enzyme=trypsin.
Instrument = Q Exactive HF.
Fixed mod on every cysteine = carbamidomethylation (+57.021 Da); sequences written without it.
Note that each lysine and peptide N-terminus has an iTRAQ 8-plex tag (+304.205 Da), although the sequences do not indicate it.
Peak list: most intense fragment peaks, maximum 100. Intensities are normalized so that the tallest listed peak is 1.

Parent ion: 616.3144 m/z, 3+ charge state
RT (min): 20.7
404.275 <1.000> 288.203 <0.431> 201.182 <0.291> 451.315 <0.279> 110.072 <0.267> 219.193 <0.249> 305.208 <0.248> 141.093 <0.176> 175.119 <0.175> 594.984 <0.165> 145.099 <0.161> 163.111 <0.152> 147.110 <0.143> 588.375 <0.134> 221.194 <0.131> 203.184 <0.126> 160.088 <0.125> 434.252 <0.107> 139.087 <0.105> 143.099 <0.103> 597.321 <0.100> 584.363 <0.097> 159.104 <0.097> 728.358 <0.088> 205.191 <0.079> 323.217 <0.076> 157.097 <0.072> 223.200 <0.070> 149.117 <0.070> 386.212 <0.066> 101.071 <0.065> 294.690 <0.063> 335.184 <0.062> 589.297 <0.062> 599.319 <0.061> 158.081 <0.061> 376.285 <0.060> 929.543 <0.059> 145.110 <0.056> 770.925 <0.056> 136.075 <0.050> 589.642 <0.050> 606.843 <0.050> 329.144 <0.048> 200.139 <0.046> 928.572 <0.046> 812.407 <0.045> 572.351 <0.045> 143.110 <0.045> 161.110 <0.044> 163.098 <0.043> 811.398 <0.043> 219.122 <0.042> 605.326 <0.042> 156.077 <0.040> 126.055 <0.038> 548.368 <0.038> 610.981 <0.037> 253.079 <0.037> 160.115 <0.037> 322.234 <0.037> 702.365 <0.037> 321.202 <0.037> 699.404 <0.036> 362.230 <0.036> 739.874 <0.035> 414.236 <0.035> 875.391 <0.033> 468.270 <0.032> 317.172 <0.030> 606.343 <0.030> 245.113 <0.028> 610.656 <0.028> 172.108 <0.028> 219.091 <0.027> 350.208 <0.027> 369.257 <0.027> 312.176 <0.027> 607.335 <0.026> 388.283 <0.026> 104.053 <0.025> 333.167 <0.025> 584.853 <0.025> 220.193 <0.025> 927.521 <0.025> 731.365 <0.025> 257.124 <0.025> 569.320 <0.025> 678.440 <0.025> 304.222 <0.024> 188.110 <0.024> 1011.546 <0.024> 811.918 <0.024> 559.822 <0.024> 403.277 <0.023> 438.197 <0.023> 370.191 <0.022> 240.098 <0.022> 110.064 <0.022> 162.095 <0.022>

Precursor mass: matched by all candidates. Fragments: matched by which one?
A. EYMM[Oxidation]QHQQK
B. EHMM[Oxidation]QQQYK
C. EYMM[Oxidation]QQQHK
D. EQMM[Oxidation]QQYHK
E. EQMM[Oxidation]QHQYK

C, that is, EYMM[Oxidation]QQQHK. Matching the b and y ions to the spectrum gives 5 for A, 3 for B, 7 for C, 4 for D and 2 for E.

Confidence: highly likely
Explained peaks: y1 (451.315), y2 (588.375), y2^2 (294.690), b1 (434.252), b2 (597.321), b3 (728.358), b4 (875.391), y3-NH3 (699.404), y3-NH3^2 (350.208), y4-NH3^2 (414.236), b4-CH4SO (811.398), a2 (569.320), precursor-CH4SO^3 (594.984), immonium Q (101.071), immonium M (104.053), immonium H (110.072), immonium Y (136.075)